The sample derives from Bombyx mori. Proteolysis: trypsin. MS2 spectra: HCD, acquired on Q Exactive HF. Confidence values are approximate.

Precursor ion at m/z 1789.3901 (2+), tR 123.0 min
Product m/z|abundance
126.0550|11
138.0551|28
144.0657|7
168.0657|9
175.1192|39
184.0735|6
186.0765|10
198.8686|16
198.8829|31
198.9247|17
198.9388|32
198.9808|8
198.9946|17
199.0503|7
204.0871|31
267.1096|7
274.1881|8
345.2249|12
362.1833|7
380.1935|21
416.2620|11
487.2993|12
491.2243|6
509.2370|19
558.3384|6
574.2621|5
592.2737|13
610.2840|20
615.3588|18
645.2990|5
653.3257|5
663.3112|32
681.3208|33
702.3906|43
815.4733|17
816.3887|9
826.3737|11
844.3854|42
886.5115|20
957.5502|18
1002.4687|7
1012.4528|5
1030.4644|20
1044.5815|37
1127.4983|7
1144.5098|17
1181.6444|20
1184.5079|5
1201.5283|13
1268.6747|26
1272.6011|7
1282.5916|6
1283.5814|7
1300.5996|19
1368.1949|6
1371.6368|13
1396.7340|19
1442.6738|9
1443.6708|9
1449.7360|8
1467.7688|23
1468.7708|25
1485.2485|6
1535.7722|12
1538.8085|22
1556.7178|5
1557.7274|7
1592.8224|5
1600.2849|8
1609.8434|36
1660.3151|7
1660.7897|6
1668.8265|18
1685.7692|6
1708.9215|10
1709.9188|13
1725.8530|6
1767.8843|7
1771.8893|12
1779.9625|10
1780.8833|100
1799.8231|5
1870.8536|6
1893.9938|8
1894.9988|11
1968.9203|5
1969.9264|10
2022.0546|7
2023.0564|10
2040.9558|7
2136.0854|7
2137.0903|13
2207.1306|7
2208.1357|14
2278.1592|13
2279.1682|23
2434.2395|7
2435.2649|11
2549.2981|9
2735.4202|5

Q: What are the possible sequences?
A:
- EIHETAYWNGVAANQNAVAAAQSHSAAISGAAAAVR (confidence 0.99)

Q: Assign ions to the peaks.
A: y1 +R = 175.1192 | y2 +V = 274.1881 | y3 +A = 345.2249 | y4 +A = 416.2620 | y5 +A = 487.2993 | y6 +A = 558.3384 | y7 +G = 615.3588 | y8 +S = 702.3906 | y9 +I = 815.4733 | y10 +A = 886.5115 | y11 +A = 957.5502 | y12 +S = 1044.5815 | y13 +H = 1181.6444 | y14 +S = 1268.6747 | y15 +Q = 1396.7340 | y16 +A = 1467.7688 | y17 +A = 1538.8085 | y18 +A = 1609.8434 | y19 +V = 1708.9215 | y20 +A = 1779.9625 | y21 +N = 1893.9938 | y22 +Q = 2022.0546 | y23 +N = 2136.0854 | y24 +A = 2207.1306 | y25 +A = 2278.1592 | y27 +GV = 2434.2395 | b3 +EIH = 380.1935 | b4 +E = 509.2370 | b5 +T = 610.2840 | b6 +A = 681.3208 | b7 +Y = 844.3854 | b8 +W = 1030.4644 | b9 +N = 1144.5098 | b10 +G = 1201.5283 | b11 +V = 1300.5996 | b12 +A = 1371.6368 | b13 +A = 1442.6738 | b14 +N = 1556.7178 | b18 = 1968.9203 | y18-NH3 = 1592.8224 | b3-H2O = 362.1833 | b4-H2O = 491.2243 | b5-H2O = 592.2737 | b6-H2O = 663.3112 | b7-H2O = 826.3737 | b8-H2O = 1012.4528 | b10-NH3 = 1184.5079 | b11-H2O = 1282.5916 | b11-NH3 = 1283.5814 | a6 = 653.3257 | a7 = 816.3887 | a8 = 1002.4687 | a11 = 1272.6011 | precursor-NH3 2+ = 1780.8833 | int(HE) = 267.1096 | b13 isotope = 1443.6708 | y16 isotope = 1468.7708 | b14 isotope = 1557.7274 | y19 isotope = 1709.9188 | y21 isotope = 1894.9988 | b18 isotope = 1969.9264 | y22 isotope = 2023.0564 | y23 isotope = 2137.0903 | y24 isotope = 2208.1357 | y25 isotope = 2279.1682

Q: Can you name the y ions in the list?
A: y1, y2, y3, y4, y5, y6, y7, y8, y9, y10, y11, y12, y13, y14, y15, y16, y17, y18, y19, y20, y21, y22, y23, y24, y25 and y27.

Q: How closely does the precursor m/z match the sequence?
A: Expected m/z 1789.3802; deviation +5.5 ppm.

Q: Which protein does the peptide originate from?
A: Putative cuticle protein (BmorCPH4, C0H6G0), residues 78 to 113.